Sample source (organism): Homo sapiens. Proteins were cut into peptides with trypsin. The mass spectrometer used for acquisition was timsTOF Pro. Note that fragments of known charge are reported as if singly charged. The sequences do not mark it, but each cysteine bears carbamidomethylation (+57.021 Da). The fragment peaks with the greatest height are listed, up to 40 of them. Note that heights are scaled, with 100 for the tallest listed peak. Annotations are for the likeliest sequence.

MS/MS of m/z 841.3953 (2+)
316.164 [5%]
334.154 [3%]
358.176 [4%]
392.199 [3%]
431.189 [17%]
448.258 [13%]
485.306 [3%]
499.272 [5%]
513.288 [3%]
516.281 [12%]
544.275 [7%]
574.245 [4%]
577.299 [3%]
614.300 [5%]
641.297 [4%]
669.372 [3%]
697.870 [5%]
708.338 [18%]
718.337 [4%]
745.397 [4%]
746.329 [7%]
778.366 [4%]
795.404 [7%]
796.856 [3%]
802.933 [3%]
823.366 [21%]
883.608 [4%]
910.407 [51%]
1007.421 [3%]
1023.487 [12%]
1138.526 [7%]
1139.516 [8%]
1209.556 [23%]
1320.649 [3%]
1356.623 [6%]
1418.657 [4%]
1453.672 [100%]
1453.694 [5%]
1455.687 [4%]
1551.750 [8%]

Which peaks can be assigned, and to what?
ion	m/z
int PFA	316.164
y4	448.258
a5	516.281
b5	544.275
y5	577.299
b6-H2O	641.297
y6	708.338
y13-H2O++	718.337
y7	823.366
y8	910.407
y9	1023.487
y10	1138.526
y11	1209.556
y12	1356.623
y13	1453.672

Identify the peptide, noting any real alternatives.
EVPFADLSN[+0.9840]MEIGMK (confident)

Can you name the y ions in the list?
y4, y5, y6, y7, y8, y9, y10, y11, y12 and y13.

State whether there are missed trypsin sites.
None were missed.